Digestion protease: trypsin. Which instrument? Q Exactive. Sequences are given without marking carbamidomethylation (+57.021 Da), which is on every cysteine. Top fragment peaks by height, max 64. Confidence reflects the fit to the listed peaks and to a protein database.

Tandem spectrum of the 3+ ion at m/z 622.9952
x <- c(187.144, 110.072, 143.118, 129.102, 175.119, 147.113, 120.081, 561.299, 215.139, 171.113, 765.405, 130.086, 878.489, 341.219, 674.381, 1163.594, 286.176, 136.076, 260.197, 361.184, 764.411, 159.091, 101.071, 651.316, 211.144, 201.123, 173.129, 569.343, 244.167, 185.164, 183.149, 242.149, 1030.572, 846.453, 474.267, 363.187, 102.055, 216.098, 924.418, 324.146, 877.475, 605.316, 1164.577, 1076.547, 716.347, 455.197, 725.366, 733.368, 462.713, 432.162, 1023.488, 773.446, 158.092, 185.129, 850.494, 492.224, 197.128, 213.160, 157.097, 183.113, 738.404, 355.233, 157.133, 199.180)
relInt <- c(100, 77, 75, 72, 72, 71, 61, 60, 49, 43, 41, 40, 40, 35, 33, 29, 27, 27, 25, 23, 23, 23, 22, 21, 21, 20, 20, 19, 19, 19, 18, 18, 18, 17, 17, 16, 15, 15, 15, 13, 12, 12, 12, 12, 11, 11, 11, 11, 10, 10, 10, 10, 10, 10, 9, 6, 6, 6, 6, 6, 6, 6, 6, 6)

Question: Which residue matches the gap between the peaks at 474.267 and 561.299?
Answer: Gap of 87.032 observed, consistent with residue mass 87.032 for serine (S).

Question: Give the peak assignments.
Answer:
m/z 102.055: immonium E
m/z 110.072: immonium H
m/z 143.118: a2
m/z 158.092: y1-NH3
m/z 159.091: immonium W
m/z 171.113: b2
m/z 175.119: y1
m/z 361.184: y3
m/z 474.267: y4
m/z 561.299: y5
m/z 674.381: y6
m/z 773.446: y7
m/z 1076.547: y10
m/z 1163.594: y11

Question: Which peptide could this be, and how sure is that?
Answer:
1) VAPLWHSSSEVLSLADR - 0.99
Likely also present: TLAILQIESEK (2+), giving y1 147.113, b2 215.139, b3 286.176, y3 363.187, y5 605.316, y6 733.368, y7 846.453, y9 1030.572